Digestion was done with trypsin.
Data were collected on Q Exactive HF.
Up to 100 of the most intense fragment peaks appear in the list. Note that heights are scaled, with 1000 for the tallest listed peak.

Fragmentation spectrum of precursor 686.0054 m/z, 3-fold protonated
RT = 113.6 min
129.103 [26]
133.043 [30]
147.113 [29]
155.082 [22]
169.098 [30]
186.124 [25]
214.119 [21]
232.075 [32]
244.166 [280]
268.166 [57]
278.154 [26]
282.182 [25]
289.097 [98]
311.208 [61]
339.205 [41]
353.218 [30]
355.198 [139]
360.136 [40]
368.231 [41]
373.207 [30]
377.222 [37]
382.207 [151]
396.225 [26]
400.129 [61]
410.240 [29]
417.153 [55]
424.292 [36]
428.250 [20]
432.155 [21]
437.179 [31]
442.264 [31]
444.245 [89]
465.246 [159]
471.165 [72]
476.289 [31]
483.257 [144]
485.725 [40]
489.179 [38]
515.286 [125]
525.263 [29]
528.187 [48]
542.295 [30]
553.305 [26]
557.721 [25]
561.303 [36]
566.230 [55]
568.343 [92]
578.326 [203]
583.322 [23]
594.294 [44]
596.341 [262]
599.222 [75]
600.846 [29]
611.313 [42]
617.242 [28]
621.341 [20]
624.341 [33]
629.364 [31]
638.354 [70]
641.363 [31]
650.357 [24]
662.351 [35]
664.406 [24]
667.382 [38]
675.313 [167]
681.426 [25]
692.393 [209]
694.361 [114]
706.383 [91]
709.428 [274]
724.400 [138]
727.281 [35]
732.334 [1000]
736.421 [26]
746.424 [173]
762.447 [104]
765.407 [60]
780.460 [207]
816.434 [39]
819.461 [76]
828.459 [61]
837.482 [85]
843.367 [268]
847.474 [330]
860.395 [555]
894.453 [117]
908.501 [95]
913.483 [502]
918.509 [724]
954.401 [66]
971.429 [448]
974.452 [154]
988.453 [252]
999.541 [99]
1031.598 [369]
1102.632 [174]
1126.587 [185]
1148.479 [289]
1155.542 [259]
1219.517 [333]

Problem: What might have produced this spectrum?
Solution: GAPGLNTLLAC[Carbamidomethyl]QQGC[Carbamidomethyl]AAEPK
Chance of being right: 0.99

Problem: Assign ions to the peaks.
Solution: 129.103 y(1)-H2O | 133.043 imm C(cam) | 147.113 y(1) | 244.166 y(2) | 268.166 internal PGL | 289.097 internal GC[Carbamidomethyl]A | 339.205 internal APGL | 355.198 y(3)-H2O | 360.136 internal AC[Carbamidomethyl]Q | 368.231 a(5) | 373.207 y(3) | 382.207 internal PGLN | 396.225 b(5) | 417.153 internal C[Carbamidomethyl]QQ | 432.155 internal C[Carbamidomethyl]AAE | 442.264 internal LNTL | 444.245 y(4) | 483.257 internal PGLNT | 485.725 y(9)-H2O++ | 515.286 y(5) | 566.230 y(10)-NH3++ | 583.322 a(7) | 594.294 b(7)-NH3 | 596.341 internal PGLNTL | 611.313 b(7) | 675.313 y(6) | 706.383 b(8)-H2O | 724.400 b(8) | 732.334 y(7) | 837.482 b(9) | 843.367 y(8)-NH3 | 860.395 y(8) | 971.429 y(9)-NH3 | 988.453 y(9) | 1148.479 y(10) | 1219.517 y(11)

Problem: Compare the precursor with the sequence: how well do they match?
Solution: Calculation gives m/z 686.0032, hence an error of +3.2 ppm.

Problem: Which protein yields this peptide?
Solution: Microneme protein MIC17A (TGVEG_200250, V4Z8E3, Toxoplasma gondii), residues 144 to 163; it is shared, with other genes numbering 1.

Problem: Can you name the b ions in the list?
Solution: b5, b7, b8 and b9.